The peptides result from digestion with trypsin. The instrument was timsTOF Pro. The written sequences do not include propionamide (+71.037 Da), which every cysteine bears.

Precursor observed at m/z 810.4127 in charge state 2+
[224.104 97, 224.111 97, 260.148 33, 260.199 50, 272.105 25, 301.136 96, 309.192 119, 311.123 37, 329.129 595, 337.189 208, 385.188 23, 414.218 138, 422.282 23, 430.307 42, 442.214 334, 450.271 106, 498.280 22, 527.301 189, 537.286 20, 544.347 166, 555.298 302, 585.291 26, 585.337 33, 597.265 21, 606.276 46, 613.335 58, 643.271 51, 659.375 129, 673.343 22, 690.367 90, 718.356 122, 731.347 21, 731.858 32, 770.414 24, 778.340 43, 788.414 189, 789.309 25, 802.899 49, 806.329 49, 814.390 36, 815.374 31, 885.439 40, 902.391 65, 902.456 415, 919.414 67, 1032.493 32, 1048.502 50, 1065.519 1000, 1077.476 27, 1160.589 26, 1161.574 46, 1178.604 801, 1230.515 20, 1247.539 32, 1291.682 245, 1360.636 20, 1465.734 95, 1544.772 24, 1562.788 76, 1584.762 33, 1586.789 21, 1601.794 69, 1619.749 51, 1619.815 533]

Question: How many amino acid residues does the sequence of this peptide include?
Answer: Peptide length = 14 residues.

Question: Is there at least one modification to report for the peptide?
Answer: No.

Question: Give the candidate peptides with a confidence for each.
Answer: GPCIIYNEDNGIIK (near certain)

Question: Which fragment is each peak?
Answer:
- y2, 260.20
- int(PC), 272.11
- a3, 301.14
- b3-H2O, 311.12
- b3, 329.13
- a4, 414.22
- y4, 430.31
- b4, 442.21
- a5, 527.30
- b5-H2O, 537.29
- y5, 544.35
- b5, 555.30
- y6, 659.38
- a6, 690.37
- b6, 718.36
- y7-H2O, 770.41
- y7, 788.41
- b7-H2O, 814.39
- b7-NH3, 815.37
- y8-NH3, 885.44
- y8, 902.46
- y9-NH3, 1048.50
- y9, 1065.52
- y10-H2O, 1160.59
- y10-NH3, 1161.57
- y10, 1178.60
- b11-NH3, 1230.52
- b11, 1247.54
- y11, 1291.68
- b12, 1360.64
- y12, 1465.73
- y13-H2O, 1544.77
- y13, 1562.79
- prec, 1619.82

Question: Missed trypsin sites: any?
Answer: Zero missed sites.

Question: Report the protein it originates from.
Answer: Large ribosomal subunit protein uL4 (RPL4, P36578), residues 206 to 219.

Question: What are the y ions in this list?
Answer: y2, y4, y5, y6, y7, y8, y9, y10, y11, y12 and y13.